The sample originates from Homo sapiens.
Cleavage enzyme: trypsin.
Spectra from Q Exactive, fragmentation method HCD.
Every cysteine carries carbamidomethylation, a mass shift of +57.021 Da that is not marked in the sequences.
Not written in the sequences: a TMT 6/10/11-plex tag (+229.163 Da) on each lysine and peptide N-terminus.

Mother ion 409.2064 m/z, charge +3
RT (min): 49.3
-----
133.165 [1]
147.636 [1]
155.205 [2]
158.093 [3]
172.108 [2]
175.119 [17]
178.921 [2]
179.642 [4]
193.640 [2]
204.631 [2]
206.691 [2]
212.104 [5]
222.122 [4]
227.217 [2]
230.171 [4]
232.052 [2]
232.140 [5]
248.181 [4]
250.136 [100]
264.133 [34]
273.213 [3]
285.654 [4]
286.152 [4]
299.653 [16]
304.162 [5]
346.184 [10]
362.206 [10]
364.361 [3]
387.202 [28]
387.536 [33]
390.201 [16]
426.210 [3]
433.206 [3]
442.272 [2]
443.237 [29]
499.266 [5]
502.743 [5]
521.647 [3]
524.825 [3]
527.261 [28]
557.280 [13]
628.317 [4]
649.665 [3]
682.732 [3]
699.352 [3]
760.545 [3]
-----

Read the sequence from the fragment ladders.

The 3+ precursor ion, m/z 409.2064, has neutral mass 1224.597 Da.

Stepping through the y ions from the C-terminus, beginning from water plus a proton (19.018):
y1 175.119: +156.101 = R
y2 232.140: +57.021 = G
y3 346.184: +114.044 = N
y4 443.237: +97.053 = P
y5 557.280: +114.043 = N
y6 628.317: +71.037 = A
y7 699.352: +71.035 = A
Step from the final y ion to the whole peptide (MH+): 526.25 = possibly C(+57.02) + H, after taking off the terminal +229.16 (order not shown)

b ions in order from the N-terminus, measured from a proton (1.007):
b1 390.201: +389.194 = C(+57.02) with the terminal +229.16
b2 527.261: +137.060 = H

matched_peptide = CHAANPNGR; calculated_mass = 1224.598 Da.

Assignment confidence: almost certain, 99%
Interpreted peaks:
| m/z | ion |
|---|---|
| 264.133 | b_2++ |
| 443.237 | y_4 |
| 527.261 | b_2 |
| 175.119 | y_1 |
| 390.201 | b_1 |
| 299.653 | b_3++ |
| 557.280 | y_5 |
| 362.206 | a_1 |
| 346.184 | y_3 |
| 499.266 | a_2 |
| 212.104 | int NP |
| 232.140 | y_2 |
| 628.317 | y_6 |
| 230.171 | cleaved tag |
| 222.122 | y_4++ |
| 426.210 | y_4-NH3 |
| 158.093 | y_1-NH3 |
| 699.352 | y_7 |